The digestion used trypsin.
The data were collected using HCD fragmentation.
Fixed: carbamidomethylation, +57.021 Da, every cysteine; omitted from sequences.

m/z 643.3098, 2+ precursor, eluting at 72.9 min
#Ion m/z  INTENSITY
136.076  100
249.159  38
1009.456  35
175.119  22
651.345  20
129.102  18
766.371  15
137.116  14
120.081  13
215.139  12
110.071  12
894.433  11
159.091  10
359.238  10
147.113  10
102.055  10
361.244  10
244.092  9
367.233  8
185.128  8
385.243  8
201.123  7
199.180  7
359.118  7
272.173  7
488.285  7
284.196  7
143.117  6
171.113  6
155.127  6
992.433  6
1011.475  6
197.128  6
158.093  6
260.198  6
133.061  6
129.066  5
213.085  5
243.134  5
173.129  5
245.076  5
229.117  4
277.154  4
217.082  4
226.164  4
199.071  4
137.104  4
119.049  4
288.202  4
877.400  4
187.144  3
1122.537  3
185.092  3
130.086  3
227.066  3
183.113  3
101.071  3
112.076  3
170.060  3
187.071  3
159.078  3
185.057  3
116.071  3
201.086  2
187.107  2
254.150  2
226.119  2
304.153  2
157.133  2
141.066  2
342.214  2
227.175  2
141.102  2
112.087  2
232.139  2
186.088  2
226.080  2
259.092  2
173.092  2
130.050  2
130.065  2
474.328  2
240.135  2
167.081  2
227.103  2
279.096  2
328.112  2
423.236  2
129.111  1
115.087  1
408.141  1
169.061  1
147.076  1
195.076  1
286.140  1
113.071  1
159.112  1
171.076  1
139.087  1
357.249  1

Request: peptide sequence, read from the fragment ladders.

The precursor at m/z 643.3098 with charge 2+ has a neutral mass of 1284.605 Da.

y-ion ladder, read starting at the C-terminus, from H2O plus a proton (19.018):
y1 175.119: +156.101 = R
y2 288.202: +113.083 = L/I
y3 359.238: +71.036 = A
y4 488.285: +129.047 = E
y5 651.345: +163.060 = Y
y6 766.371: +115.026 = D
y7 894.433: +128.062 = Q
y8 1009.456: +115.023 = tentatively D
y9 1122.537: +113.081 = L/I
From the last y ion to the whole peptide (MH+): 163.08 = Y

The steps fix YL<115.023>QDYEALR, where a mass stands for residues that they leave open. L is written for L/I.

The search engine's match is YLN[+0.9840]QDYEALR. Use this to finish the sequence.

N[+0.9840] accounts for the 115.023 gap (calc. 115.027).
The peptide's calculated mass is 1284.599 Da.

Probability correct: 98%
Matched peaks: 101.071 imm Q; 102.055 imm E; 112.087 imm R-NH3; 136.076 imm Y; 157.133 internal AL-CO; 158.093 y1-NH3; 173.092 internal EA-CO; 175.119 y1; 185.128 internal AL; 201.086 internal EA; 201.123 internal LN[+0.9840]-CO; 229.117 internal LN[+0.9840]; 244.092 internal N[+0.9840]Q; 249.159 a2; 277.154 b2; 279.096 internal DY; 288.202 y2; 342.214 y3-NH3; 359.118 internal N[+0.9840]QD; 359.238 y3; 408.141 internal DYE; 488.285 y4; 651.345 y5; 766.371 y6; 877.400 y7-NH3; 894.433 y7; 992.433 y8-NH3; 1009.456 y8; 1122.537 y9